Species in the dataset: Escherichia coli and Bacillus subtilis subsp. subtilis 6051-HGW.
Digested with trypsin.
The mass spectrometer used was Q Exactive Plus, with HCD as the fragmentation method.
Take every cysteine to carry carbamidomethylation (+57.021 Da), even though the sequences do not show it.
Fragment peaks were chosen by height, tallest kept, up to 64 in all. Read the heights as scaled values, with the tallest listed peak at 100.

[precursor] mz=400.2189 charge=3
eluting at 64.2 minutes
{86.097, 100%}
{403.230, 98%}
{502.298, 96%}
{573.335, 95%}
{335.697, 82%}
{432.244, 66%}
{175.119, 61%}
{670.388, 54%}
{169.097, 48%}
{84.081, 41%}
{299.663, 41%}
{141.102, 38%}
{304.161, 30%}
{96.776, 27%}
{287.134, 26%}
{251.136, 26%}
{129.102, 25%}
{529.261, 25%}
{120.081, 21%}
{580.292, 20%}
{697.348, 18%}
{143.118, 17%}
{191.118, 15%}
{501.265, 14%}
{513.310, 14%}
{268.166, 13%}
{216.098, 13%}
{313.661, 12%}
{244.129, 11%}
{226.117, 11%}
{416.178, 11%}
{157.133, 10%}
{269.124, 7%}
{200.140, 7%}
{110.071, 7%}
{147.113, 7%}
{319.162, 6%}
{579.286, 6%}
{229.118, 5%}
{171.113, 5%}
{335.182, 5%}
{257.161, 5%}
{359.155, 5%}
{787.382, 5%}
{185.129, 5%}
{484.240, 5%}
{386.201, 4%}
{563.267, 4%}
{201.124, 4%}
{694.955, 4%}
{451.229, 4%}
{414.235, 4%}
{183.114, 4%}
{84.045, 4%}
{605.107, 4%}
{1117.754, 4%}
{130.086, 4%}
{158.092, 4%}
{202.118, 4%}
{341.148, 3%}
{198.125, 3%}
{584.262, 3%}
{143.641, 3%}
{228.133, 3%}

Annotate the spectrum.
y1 175.119
y2 304.161
y3 403.230
y3++ 202.118
y4 502.298
y5 573.335
y6 670.388
y6++ 335.697
b2 244.129
b3 359.155
b4 416.178
b5 529.261
b6++ 313.661
b7 697.348
y1-NH3 158.092
y2-NH3 287.134
y3-NH3 386.201
b2-H2O 226.117
b3-H2O 341.148
a5 501.265
internal PA-CO 141.102
internal GI-CO 143.118
internal PA 169.097
internal GI 171.113
internal VE-CO 201.124
internal VE 229.118
internal GIP 268.166
internal KDGI 414.235
imm E-H2O 84.045
imm K-NH3 84.081
imm L/I 86.097

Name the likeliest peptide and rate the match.
1. N(deam)KDGIPAVVER - 0.98

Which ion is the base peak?
m/z 86.097 is assigned as imm L/I, that is, the immonium ion of leucine or isoleucine.

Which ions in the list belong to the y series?
y1, y2, y3, y4, y5 and y6.